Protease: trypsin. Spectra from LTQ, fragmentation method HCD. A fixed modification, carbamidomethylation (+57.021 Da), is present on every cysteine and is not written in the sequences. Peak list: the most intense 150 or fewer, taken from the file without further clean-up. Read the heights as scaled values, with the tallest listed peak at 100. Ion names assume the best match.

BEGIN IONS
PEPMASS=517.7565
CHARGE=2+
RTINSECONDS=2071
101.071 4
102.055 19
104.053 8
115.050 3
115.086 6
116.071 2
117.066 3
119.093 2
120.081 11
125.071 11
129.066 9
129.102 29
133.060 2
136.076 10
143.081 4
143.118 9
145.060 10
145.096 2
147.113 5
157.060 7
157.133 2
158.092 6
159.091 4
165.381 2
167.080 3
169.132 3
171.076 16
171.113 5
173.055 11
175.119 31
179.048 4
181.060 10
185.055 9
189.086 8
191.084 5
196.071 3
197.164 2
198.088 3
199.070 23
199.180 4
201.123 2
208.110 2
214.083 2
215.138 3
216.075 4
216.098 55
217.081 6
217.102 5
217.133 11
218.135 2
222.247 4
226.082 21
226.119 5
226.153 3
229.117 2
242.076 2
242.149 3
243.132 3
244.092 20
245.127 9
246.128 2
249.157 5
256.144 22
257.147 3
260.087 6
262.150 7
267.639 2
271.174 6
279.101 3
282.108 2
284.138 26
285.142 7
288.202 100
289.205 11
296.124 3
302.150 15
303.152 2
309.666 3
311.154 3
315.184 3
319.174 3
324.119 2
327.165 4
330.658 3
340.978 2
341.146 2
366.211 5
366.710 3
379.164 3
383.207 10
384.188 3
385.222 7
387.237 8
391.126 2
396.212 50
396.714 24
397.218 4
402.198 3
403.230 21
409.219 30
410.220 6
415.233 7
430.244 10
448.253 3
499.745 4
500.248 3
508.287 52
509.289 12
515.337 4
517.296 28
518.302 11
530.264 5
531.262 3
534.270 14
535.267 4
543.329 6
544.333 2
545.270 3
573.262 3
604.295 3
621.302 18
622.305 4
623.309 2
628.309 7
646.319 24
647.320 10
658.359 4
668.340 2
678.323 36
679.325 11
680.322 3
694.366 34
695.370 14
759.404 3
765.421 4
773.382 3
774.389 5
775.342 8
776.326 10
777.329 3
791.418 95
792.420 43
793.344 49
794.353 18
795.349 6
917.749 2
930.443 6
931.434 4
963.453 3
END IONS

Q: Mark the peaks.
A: 791.418: y6, 216.098: a2, 508.287: y4, 396.212: y6(2+), 792.420: y6 iso1, 694.366: y5, 175.119: y1, 409.219: y3, 396.714: y6(2+) iso1, 226.082: b2-H2O, 244.092: b2, 102.055: Imm-E, 695.370: y5 iso1, 509.289: y4 iso1, 120.081: Imm-F, 383.207: internal PWV, 245.127: y2-NH3, 262.150: y2, 410.220: y3 iso1, 158.092: y1-NH3, 217.102: a2 iso1, 774.389: y6-NH3, 159.091: Imm-W, 397.218: y6(2+) iso2, 324.119: b3-NH3, 341.146: b3, 246.128: y2-NH3 iso1

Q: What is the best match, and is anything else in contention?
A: NEPWVFSR (confident)

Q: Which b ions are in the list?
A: b2 and b3.

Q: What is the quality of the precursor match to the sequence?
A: The theoretical m/z is 517.7563, which gives an error of +0.3 ppm.

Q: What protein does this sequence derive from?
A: Beta-D-glucopyranosyl abscisate beta-glucosidase (BGLU18, Q9SE50), residues 206 to 213; the same sequence is also encoded elsewhere (other genes: 9).